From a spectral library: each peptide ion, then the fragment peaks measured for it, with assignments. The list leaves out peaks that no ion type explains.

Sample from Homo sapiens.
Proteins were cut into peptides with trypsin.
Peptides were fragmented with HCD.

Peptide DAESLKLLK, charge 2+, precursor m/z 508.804
129.10	83	y1-H2O
130.09	42	y1-NH3
147.11	51	y1
159.08	100	a2
169.06	28	b2-H2O
173.09	8	int AE-CO
187.07	53	b2
201.09	10	int AE
201.12	8	int SL
242.19	12	y2-H2O
260.20	17	y2
316.11	13	b3
355.27	9	y3-H2O
373.28	21	y3
385.14	9	b4-H2O
406.77	23	y7-H2O^2+
442.30	20	int SLKL
451.29	8	y8^2+
501.38	23	y4
516.23	8	b5
614.46	11	y5
701.49	51	y6
739.40	14	b7-H2O
740.38	10	b7-NH3
757.41	19	b7
812.52	13	y7-H2O
830.53	36	y7
ID confidence: secure

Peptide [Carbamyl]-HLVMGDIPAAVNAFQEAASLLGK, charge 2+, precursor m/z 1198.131
110.07	15	immonium H
120.08	14	immonium F
147.11	10	y1
181.07	47	b1
204.13	10	y2
294.16	92	b2
317.22	8	y3
393.23	66	b3
517.34	10	y5
524.27	28	b4
696.31	68	b6
809.40	57	b7
1248.65	15	y12
1586.86	100	y16
1699.91	13	y17
1871.96	14	y19
1872.98	30	y19 isotope
ID confidence: secure

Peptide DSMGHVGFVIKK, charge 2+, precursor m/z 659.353
110.07	11	immonium H
129.10	100	y1-H2O
130.09	19	y1-NH3
147.11	29	y1
167.09	5	int GH-CO
175.07	6	a2
195.09	10	int GH
203.07	6	b2
237.13	6	int HV
242.19	22	int IK
257.20	11	y2-H2O
275.21	35	y2
304.17	21	int VGF
316.10	6	b3-H2O
326.13	3	int MGH
388.29	10	y3
403.23	6	int VGFV
417.25	10	int GFVI
464.29	12	y8^2+
487.36	5	y4
492.80	15	y9^2+
500.19	24	a5
510.18	5	b5-H2O
528.19	43	b5
558.32	8	y10^2+
599.26	15	a6
601.84	17	y11^2+
609.24	7	b6-H2O
627.26	37	b6
650.35	7	parent-H2O^2+
650.84	11	parent-NH3^2+
684.27	13	b7
691.45	49	y6
790.52	34	y7
803.35	8	a8
813.33	3	b8-H2O
831.35	36	b8
902.42	10	a9
912.40	8	b9-H2O
927.57	10	y8
930.42	56	b9
984.60	22	y9
1015.51	7	a10
1025.49	6	b10-H2O
1043.50	38	b10
1171.59	6	b11
ID confidence: secure